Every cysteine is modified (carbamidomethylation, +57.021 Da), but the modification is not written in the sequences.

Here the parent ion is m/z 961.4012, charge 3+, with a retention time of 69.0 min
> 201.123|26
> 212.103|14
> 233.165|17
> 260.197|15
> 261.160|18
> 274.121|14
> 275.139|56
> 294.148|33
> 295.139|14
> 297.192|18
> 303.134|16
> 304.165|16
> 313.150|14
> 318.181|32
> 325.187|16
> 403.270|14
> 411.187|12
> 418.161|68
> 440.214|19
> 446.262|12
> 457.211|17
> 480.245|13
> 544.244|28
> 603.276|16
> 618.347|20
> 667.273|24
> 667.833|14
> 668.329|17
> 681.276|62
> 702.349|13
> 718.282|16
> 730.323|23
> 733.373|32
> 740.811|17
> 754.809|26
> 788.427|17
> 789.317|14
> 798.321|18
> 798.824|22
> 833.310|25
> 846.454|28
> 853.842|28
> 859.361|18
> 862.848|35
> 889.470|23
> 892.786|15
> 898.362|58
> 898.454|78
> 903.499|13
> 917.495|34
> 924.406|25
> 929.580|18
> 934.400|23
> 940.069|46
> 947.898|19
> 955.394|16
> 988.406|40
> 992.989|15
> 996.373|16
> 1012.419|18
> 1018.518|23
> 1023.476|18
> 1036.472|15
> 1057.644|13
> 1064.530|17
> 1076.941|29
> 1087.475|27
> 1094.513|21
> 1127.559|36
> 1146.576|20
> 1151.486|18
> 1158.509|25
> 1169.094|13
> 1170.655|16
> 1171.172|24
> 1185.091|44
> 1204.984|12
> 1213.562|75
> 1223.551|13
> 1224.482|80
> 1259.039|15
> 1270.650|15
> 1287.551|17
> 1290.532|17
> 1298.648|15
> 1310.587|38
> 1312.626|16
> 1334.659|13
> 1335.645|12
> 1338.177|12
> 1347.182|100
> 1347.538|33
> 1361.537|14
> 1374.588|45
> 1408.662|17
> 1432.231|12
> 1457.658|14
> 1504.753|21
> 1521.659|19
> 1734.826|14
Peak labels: 275.139 [a2]; 294.148 [y2]; 303.134 [b2]; 418.161 [b3]; 457.211 [y3]; 480.245 [y4-CH4SO]; 544.244 [y4]; 681.276 [b10^2+]; 718.282 [b5]; 730.323 [y5]; 754.809 [b11^2+]; 789.317 [b12-H2O^2+]; 798.321 [b12^2+]; 798.824 [b12^2+ M+1]; 833.310 [b6]; 853.842 [b13-H2O^2+]; 859.361 [y6]; 862.848 [b13^2+]; 898.362 [b14^2+]; 924.406 [y7-CH4SO]; 940.069 [prec-CH4SO^3+]; 947.898 [b15^2+]; 955.394 [prec-H2O^3+]; 988.406 [y7]; 996.373 [b7]; 1012.419 [b16^2+]; 1023.476 [y8-CH4SO]; 1076.941 [b17^2+]; 1087.475 [y8]; 1094.513 [y9-CH4SO]; 1151.486 [y18^2+]; 1158.509 [y9]; 1223.551 [y10-CH4SO]; 1224.482 [b9]; 1287.551 [y10]; 1290.532 [y20^2+]; 1310.587 [y11-CH4SO]; 1361.537 [b10]; 1374.588 [y11]; 1457.658 [y12-CH4SO]; 1521.659 [y12]
Putative peptide: [Delta:H(2)C(2)]-EFDYHDYLDHFSEAVEEWSYM[Oxidation]K
Conf.: 0.85
Alternatives: n/a
Theoretical neutral mass: 2881.1854 Da
Error: -1.3 ppm
Intensity explained: 47%
Precursor neutral mass: 2881.182 Da
Stretches of unproven order: E1-F2, L8-D9, M21-K22

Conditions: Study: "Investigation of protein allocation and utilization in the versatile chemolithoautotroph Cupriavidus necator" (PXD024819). Organism: Cupriavidus necator H16. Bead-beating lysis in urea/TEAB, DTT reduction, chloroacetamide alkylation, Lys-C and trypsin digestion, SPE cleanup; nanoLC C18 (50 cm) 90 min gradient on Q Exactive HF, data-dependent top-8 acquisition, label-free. Sample details: strain: H16 (DSM 428); genome: GCA_000009285.2; material: whole cells; setting: chemostat steady state; medium: minimal medium, ammonium limitation (fructose carbon source); dilution rate: 0.20 per hour. Peptides were produced with trypsin as the protease. The mass spectrometer used was Q Exactive HF, with HCD as the fragmentation method.